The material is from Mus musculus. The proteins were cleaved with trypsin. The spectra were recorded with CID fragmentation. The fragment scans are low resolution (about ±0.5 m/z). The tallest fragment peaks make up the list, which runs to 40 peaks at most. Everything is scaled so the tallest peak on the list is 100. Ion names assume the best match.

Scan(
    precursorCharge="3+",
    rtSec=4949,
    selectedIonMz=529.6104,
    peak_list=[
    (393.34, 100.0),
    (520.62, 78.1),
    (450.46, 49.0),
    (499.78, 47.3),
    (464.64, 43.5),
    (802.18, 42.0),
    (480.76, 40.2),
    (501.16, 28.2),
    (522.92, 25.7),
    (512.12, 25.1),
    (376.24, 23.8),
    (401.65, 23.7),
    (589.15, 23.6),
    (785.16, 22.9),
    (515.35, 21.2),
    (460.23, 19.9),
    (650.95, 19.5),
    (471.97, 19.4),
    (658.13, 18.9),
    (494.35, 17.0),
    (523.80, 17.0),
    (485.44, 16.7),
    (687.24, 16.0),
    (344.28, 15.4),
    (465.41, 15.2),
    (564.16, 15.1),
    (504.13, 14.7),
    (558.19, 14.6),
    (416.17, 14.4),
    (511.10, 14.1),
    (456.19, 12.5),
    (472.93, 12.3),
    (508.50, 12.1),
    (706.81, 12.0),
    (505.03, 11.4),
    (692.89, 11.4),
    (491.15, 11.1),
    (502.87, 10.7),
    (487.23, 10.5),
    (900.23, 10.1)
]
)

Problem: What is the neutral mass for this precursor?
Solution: It comes to 1585.809 Da, via (m/z − 1.00728) × 3.

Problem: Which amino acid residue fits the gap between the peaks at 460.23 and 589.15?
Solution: A residue mass of 129.04, that of glutamate (E), matches the observed gap of 128.92.

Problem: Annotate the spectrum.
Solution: 460.23 y(3) +WVR | 589.15 y(4) +E | 785.16 y(6) +PV | 393.34 y(6)++ | 900.23 y(7) +D | 515.35 y(8)++ +E | 558.19 b(3) +[+229.1629]-AAW | 687.24 b(4) +E | 802.18 b(5) +D | 401.65 b(5)++ | 499.78 b(7)++ +PV | 564.16 b(8)++ +E | 706.81 b(10)++ +WV | 450.46 y(7)++ or b(6)++

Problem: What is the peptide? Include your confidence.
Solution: [+229.1629]-AAWEDPVEWVR, probability 99%

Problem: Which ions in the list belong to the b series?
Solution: b3, b4, b5, b7, b8 and b10.